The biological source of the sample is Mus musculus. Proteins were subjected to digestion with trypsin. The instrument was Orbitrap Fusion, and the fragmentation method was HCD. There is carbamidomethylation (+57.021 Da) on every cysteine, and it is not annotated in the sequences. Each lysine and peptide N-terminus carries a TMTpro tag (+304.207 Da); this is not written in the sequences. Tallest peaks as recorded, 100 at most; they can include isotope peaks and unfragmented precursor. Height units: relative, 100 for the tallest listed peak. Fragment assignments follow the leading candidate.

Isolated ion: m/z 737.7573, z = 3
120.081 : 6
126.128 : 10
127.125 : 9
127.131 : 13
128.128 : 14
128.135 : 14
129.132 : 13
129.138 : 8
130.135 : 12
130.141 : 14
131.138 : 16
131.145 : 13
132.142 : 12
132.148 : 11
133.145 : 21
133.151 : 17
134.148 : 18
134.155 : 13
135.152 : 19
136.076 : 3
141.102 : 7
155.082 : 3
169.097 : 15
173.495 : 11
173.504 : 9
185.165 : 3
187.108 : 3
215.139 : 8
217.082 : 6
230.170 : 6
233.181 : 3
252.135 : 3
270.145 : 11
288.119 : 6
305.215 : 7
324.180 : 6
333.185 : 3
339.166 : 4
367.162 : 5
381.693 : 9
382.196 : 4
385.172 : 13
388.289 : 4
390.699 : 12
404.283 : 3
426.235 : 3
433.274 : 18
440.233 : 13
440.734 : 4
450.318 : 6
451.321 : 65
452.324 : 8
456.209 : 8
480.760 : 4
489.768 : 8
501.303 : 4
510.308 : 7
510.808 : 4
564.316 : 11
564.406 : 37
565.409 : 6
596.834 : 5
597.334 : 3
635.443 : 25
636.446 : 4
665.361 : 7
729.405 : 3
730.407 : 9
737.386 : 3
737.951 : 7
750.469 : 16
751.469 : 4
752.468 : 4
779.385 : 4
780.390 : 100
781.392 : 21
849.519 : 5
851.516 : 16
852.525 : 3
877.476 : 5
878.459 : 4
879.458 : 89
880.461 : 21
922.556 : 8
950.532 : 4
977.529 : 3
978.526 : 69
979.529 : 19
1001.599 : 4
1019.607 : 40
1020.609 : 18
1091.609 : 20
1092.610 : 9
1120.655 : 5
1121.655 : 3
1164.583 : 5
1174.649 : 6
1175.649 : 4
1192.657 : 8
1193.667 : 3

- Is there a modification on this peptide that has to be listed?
  No reportable modification.

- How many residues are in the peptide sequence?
  The peptide is 15 residues long.

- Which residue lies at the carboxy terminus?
  K (lysine).

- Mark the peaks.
  y1 +K at 451.321, y2 +L at 564.406, y3 +A at 635.443, y4 +D at 750.469, y5 +T at 851.516, y6 +A at 922.556, y7 +P at 1019.607, y7++ at 510.308, y8 +T at 1120.655, b1 +Q at 433.274, b2 +M at 564.316, b3 +T at 665.361, b4 +D at 780.390, b5 +V at 879.458, b6 +V at 978.526, b7 +L at 1091.609, b8 +T at 1192.657, y7-H2O at 1001.599, y7-H2O++ at 501.303, b8-H2O at 1174.649, a6 at 950.532, PA-CO internal at 141.102, PA internal at 169.097, LT internal at 215.139, TD internal at 217.082, TPA-H2O internal at 252.135, TPA internal at 270.145, ATD internal at 288.119, PATD internal at 385.172, PATDA internal at 456.209, intact tag at 305.215, reporter at 126.128, reporter at 127.125, reporter at 127.131, reporter at 128.128, reporter at 128.135, reporter at 129.132, reporter at 129.138, reporter at 130.135, reporter at 130.141, reporter at 131.138, reporter at 131.145, reporter at 132.142, reporter at 132.148, reporter at 133.145, reporter at 133.151, reporter at 134.148, reporter at 134.155, reporter at 135.152, y1 isotope at 452.324, y7++ isotope at 510.808, y2 isotope at 565.409, y3 isotope at 636.446, y4 isotope at 751.469, b4 isotope at 781.392, y5 isotope at 852.525, b5 isotope at 880.461, b6 isotope at 979.529, y7 isotope at 1020.609, b7 isotope at 1092.610, y8 isotope at 1121.655, b8-H2O isotope at 1175.649, b8 isotope at 1193.667

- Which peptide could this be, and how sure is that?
  QMTDVVLTPATDALK
Estimated probability: 99%